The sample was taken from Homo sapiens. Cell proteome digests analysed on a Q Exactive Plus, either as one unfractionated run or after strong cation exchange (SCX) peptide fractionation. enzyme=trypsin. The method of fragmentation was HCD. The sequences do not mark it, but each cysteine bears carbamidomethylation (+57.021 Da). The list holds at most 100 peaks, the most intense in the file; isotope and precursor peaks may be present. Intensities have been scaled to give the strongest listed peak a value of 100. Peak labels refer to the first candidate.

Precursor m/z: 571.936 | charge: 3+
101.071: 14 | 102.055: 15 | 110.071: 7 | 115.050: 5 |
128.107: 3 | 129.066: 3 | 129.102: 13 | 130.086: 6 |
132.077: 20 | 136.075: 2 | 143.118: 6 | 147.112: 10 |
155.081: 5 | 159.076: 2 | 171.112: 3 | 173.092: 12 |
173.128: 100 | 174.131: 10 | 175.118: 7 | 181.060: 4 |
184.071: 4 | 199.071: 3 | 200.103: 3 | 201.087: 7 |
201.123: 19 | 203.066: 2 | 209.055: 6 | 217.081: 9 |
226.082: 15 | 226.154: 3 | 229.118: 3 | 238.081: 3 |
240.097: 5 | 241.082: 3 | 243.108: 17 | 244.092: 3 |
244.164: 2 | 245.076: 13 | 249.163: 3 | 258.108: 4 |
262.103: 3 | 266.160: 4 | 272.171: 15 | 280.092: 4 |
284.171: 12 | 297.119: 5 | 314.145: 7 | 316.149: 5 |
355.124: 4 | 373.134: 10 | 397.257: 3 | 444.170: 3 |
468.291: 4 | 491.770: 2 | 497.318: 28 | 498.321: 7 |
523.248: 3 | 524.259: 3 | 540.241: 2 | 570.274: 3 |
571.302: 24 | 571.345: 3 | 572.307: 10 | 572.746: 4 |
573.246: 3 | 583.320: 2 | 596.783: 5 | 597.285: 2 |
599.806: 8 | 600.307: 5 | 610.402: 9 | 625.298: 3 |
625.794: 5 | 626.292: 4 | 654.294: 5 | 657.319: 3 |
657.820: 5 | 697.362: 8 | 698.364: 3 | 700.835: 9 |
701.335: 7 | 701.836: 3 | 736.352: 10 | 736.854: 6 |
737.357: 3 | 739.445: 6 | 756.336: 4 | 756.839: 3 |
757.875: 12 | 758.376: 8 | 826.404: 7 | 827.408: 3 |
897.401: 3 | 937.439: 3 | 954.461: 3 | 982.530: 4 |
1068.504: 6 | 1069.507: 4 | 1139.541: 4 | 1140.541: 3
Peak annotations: [(175.118, "y1 +R"), (272.171, "y2 +P"), (497.318, "y4 +PK"), (249.163, "y4++"), (610.402, "y5 +L"), (739.445, "y6 +E"), (982.530, "y8 +NE"), (491.770, "y8++"), (599.806, "y10++ +SE"), (657.319, "y11++ +D"), (700.835, "y12++ +S"), (736.352, "y13++ +A"), (243.108, "b2 +NQ"), (314.145, "b3 +A"), (226.082, "b2-NH3"), (297.119, "b3-NH3"), (355.124, "int ENE-H2O"), (373.134, "int ENE"), (101.071, "imm Q"), (102.055, "imm E"), (498.321, "y4 13C"), (600.307, "y10++ 13C"), (657.820, "y11++ 13C"), (701.335, "y12++ 13C"), (701.836, "y12++ 13C2"), (736.854, "y13++ 13C"), (737.357, "y13++ 13C2")]
Top candidate: NQASDSENEELPKPR - very high
PTMs: none
Intensity explained: 31%
Bond coverage: 10 of 14
Source protein: Protein IWS1 homolog (IWS1, Q96ST2)
Location: 284-298
Taxon: Homo sapiens
Measured neutral mass: 1712.786 Da
Residues the ladder does not order: N1-Q2, S6-E7, N8-E9, P12-K13